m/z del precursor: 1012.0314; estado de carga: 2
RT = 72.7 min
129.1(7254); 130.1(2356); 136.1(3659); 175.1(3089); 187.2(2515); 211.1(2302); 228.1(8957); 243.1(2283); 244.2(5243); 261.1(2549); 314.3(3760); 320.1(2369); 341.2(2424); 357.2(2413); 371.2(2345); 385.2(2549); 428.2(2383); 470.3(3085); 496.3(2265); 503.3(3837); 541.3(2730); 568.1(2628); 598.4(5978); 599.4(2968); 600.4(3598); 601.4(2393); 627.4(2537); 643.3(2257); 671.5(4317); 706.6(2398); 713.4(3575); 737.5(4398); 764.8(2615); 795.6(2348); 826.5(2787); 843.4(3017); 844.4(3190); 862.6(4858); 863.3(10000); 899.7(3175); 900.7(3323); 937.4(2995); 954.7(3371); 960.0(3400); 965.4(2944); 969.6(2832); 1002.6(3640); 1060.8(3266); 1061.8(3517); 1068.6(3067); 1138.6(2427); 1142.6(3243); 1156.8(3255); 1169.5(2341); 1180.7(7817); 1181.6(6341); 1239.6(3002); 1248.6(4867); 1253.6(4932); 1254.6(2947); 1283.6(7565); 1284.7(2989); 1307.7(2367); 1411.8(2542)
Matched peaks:
ion	m/z
y2 +PK	244.2
y5 +QID	600.4
y6 +A	671.5
y11	1180.7
y12 +C	1283.6
y13 +Q	1411.8
y13++	706.6
b2 +VQ	228.1
b3 +I	341.2
b4 +E	470.3
b5 +A	541.3
b8 +AQC	843.4
b12	1253.6
y1-H2O	129.1
b2-NH3	211.1
b8-NH3	826.5
y11 isotope	1181.6
b12 isotope	1254.6
y12 isotope	1284.7
Call: VQIEAAQCPDVVVAQIDPK
How sure: 98%
Also possible: nothing close
Calculated mass: 2022.0456 Da | Explained intensity: 36% | Backbone bonds with an ion: 11 of 18 | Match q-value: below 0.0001 | Protein match: Gem-associated protein 2 (Gemin2, Q9CQQ4)

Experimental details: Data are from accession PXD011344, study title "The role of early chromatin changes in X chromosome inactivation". The sample comes from Mus musculus. Sample conditions: strain: TX1072 female embryonic stem cell line or derived clone; material: embryonic stem cell nuclear extract; extract: anti-FLAG immunoprecipitation, on-bead digest. The protease used was trypsin. Tandem mass spectra were obtained on Orbitrap Fusion by means of HCD fragmentation. MS2 resolution: low (0.5 m/z tolerance).